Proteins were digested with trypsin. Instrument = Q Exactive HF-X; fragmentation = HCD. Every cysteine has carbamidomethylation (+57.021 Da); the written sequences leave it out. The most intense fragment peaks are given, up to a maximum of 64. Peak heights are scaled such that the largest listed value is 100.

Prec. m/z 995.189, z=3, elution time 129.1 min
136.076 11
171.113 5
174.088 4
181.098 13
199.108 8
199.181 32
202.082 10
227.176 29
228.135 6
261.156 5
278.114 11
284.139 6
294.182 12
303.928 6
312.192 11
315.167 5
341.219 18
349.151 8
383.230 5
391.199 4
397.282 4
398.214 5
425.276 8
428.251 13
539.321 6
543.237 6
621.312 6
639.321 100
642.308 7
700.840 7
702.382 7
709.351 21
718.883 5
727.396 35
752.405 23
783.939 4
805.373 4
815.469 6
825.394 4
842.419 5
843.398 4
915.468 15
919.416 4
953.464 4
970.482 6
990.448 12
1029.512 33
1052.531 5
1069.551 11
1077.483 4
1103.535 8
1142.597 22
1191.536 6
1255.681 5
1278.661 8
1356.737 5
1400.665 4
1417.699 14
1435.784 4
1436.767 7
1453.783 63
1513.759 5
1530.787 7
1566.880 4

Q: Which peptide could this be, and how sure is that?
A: ILNSPWMQVYNALPTLINYLPGSHNK [confident, 99%]

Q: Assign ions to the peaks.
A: 261.156 -> y2+; 398.214 -> y3+; 639.321 -> y6+; 752.405 -> y7+; 915.468 -> y8+; 1029.512 -> y9+; 1142.597 -> y10+; 1255.681 -> y11+; 1356.737 -> y12+; 1453.783 -> y13+; 727.396 -> y13++; 1566.880 -> y14+; 783.939 -> y14++; 1278.661 -> y22++; 227.176 -> b2+; 341.219 -> b3+; 428.251 -> b4+; 842.419 -> b7+; 970.482 -> b8+; 1069.551 -> b9+; 1417.699 -> b12+; 1530.787 -> b13+; 621.312 -> y6-H2O+; 1435.784 -> y13-H2O+; 1436.767 -> y13-NH3+; 718.883 -> y13-NH3++; 825.394 -> b7-NH3+; 953.464 -> b8-NH3+; 1052.531 -> b9-NH3+; 1400.665 -> b12-NH3+; 1513.759 -> b13-NH3+; 199.181 -> a2+; 171.113 -> int PT-CO; 174.088 -> int NS-CO; 181.098 -> int PT-H2O; 199.108 -> int PT; 202.082 -> int NS; 228.135 -> int LN; 278.114 -> int YN; 284.139 -> int PW; 294.182 -> int LPT-H2O; 312.192 -> int LPT; 315.167 -> int LNS; 349.151 -> int YNA; 383.230 -> int ALPT; 391.199 -> int QVY; 425.276 -> int LPTL; 539.321 -> int PTLIN; 543.237 -> int PWMQ; 642.308 -> int PWMQV; 702.382 -> int PTLINY; 805.373 -> int PWMQVY; 136.076 -> imm. Y

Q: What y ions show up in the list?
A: y2, y3, y6, y7, y8, y9, y10, y11, y12, y13, y14 and y22.

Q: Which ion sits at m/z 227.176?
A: The annotation at m/z 227.176 is b2+, which stands for the first 2 residues (IL), charge 1+.

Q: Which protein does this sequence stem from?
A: Cytochrome P450 2C55 (Cyp2c55, Q9D816), residues 207 to 232.

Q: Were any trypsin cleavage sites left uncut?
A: Zero.